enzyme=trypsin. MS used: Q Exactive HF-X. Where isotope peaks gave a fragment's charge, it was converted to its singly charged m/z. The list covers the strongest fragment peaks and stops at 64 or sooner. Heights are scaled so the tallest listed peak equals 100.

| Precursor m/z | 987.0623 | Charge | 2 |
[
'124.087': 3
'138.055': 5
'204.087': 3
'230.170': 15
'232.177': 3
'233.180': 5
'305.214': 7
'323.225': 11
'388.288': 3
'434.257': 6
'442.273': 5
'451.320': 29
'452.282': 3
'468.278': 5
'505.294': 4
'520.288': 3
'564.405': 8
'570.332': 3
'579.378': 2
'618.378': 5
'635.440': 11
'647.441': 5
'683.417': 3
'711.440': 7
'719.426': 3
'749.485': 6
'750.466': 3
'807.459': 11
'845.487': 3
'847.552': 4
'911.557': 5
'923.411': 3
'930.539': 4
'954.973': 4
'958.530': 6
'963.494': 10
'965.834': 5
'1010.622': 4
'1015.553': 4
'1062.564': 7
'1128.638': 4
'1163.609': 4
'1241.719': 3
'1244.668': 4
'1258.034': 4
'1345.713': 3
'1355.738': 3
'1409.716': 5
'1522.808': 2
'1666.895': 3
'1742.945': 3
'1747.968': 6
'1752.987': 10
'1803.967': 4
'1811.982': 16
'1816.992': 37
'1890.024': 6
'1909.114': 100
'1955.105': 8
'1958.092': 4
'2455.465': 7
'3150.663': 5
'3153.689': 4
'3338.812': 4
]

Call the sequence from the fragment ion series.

Given a precursor m/z of 987.0623 and a charge of 2+, the neutral mass equals 1972.110 Da.

y series read C-terminus first; origin at water plus a proton (19.018):
y1 451.320: +432.302 = K(+304.21)
y2 564.405: +113.085 = L/I
y3 711.440: +147.035 = M(+15.99)
y5 911.557: +200.117 = a gap that may be L/I + S, or T + V (this step gives no order)
y6 1010.622: +99.065 = V
y ion 1355.738: +345.116 = an unassigned stretch
From the last y ion up to MH+: 617.38 = an unassigned stretch

Stepping through the b ions from the N-terminus, beginning from a proton (1.007):
b1 434.257: +433.250 = E with the terminal +304.21
b2 505.294: +71.037 = A
b3 618.378: +113.084 = L/I
b4 719.426: +101.048 = T
b6 963.494: +244.068 = a gap that may be D + E (this step gives no order)
b7 1062.564: +99.070 = V
b8 1163.609: +101.045 = T
b10 1409.716: +246.107 = a gap that may be M(+15.99) + V (this step gives no order)
b11 1522.808: +113.092 = L/I
Interval from the last b ion to the full peptide (MH+ less H2O): 432.30 = K(+304.21)

The complement of y 711.440 lies 99.08 from b 1163.609: V

These steps get as far as [+304.2071]-EALT(244.068 Da)VTVM[+15.9949]LK[+304.2071], leaving the gaps open. L is written for L/I.

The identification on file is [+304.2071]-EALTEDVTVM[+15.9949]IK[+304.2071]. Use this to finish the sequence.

ED weighs 244.070, for the gap of 244.068.
The peptide's calculated mass is 1972.105 Da.

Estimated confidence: 0.99
Annotation: 305.214: tag ion, 434.257: b1, 451.320: y1, 505.294: b2, 564.405: y2, 618.378: b3, 647.441: y3-CH4SO, 711.440: y3, 719.426: b4, 847.552: y5-CH4SO, 911.557: y5, 963.494: b6, 1010.622: y6, 1062.564: b7, 1163.609: b8, 1244.668: b9-H2O, 1345.713: b10-CH4SO, 1355.738: y9, 1409.716: b10, 1522.808: b11